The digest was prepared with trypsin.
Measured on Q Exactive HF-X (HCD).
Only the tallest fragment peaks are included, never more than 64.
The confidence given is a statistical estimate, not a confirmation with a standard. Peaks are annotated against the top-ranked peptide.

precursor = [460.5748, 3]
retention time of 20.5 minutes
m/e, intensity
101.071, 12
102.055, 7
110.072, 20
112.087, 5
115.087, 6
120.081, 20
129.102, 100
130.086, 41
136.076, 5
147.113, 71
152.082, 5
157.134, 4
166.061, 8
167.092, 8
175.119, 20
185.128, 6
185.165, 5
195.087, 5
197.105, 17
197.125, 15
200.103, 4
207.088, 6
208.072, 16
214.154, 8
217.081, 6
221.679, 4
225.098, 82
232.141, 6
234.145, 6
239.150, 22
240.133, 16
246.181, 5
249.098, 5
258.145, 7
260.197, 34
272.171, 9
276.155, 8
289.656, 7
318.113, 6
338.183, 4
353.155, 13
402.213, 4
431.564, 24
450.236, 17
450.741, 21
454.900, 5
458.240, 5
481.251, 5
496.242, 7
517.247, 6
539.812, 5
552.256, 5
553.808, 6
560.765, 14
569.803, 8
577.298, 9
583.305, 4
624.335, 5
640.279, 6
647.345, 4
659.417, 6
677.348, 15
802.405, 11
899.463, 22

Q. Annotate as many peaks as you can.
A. 147.113 y1 +K, 260.197 y2 +I, 577.298 y5 +GME, 802.405 y7 +PQ, 899.463 y8 +P, 450.236 y8++, 431.564 y11+++ +HQK, 225.098 b2 +SH, 353.155 b3 +Q, 481.251 b4 +K, 289.656 b5++ +P, 338.183 b6++ +P, 402.213 b7++ +Q, 496.242 b9++ +GM, 560.765 b10++ +E, 129.102 y1-H2O, 130.086 y1-NH3, 569.803 y10-NH3++, 207.088 b2-H2O, 552.256 b10-NH3++, 197.105 a2, 454.900 precursor-NH3+++, 318.113 GME internal, 640.279 PPQGME internal, 101.071 Imm-Q, 102.055 Imm-E, 110.072 Imm-H

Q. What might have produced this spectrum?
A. SHQKPPQGMEIK
Probability correct: 99%
Other contenders: none